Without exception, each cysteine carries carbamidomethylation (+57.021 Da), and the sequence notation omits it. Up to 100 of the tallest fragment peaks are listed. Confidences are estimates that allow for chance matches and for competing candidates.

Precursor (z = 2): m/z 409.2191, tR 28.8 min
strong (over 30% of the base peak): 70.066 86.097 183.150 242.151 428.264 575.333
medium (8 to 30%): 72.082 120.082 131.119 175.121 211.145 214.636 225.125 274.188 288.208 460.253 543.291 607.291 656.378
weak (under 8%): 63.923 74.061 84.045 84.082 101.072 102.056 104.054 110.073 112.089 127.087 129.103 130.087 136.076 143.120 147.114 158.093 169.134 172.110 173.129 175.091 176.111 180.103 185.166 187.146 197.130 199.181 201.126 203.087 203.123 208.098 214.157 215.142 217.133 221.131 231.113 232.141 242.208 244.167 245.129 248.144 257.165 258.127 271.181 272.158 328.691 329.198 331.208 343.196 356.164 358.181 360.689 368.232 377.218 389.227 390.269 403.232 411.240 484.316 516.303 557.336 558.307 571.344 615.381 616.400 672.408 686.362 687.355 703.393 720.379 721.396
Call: PLM(ox)GEVR (probable)
Modifications: oxidation on M3; Chemical formula: C34H60N10O11S; Theoretical neutral mass: 816.4164 Da; Mass error: +8.9 ppm; Share of listed intensity explained: 51%; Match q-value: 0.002; Source protein: Guanidino acid hydrolase, mitochondrial (AGMAT, Q9BSE5); Species: Homo sapiens; Order taken from the database: none
Interpreted peaks: 175.121 (y(1)+); 274.188 (y(2)+); 403.232 (y(3)+); 460.253 (y(4)+); 607.291 (y(5)+); 720.379 (y(6)+); 360.689 (y(6)++); 211.145 (b(2)+); 358.181 (b(3)+); 158.093 (y(1)-NH3+); 257.165 (y(2)-NH3+); 543.291 (y(5)-CH4SO+); 656.378 (y(6)-CH4SO+); 328.691 (y(6)-CH4SO++); 183.150 (a(2)+); 377.218 (parent-CH4SO++); 70.066 (immonium P); 72.082 (immonium V); 84.045 (immonium E-H2O); 86.097 (immonium L/I); 102.056 (immonium E); 104.054 (immonium M)

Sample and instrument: The sample comes from Homo sapiens. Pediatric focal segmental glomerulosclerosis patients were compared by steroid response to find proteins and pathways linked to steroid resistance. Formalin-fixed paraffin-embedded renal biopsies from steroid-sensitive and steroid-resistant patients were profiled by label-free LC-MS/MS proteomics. Sample details: material: kidney biopsy, formalin-fixed paraffin-embedded; clinical group: focal segmental glomerulosclerosis (children). Enzyme: trypsin. Mass spectrometer: Q Exactive HF. Fragmentation method: HCD.